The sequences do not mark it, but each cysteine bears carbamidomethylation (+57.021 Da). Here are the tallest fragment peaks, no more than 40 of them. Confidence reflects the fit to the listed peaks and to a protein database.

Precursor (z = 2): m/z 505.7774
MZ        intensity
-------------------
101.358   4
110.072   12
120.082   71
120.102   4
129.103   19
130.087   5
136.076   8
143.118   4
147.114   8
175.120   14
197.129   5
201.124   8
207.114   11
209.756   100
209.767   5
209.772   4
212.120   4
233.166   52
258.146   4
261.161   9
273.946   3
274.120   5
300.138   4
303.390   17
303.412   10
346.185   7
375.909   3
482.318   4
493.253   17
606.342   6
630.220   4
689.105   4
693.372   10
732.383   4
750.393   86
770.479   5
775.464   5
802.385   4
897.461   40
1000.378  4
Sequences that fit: {"IFGSLFGNR": "secure, 99%"}
Modified residues: none
Precursor error: +5.7 ppm
Explained intensity: 55%
From protein: RH08992p (BcDNA:RH08992, Q8SXX0)
Location: 44-52
Organism: Drosophila melanogaster
Residues whose order the peaks leave open: G7-N8
Fragment matches:
immonium F	120.082
y1	175.120
internal SL	201.124
a2	233.166
internal GSL	258.146
b2	261.161
y3	346.185
y4	493.253
y5	606.342
y6	693.372
y7-H2O	732.383
y7	750.393
y8	897.461

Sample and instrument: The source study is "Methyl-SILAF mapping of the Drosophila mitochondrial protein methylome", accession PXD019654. The origin of the sample is Drosophila melanogaster. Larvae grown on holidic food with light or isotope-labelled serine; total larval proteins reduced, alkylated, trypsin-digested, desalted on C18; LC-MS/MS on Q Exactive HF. Protein digestion was performed with trypsin. The fragmentation method was HCD.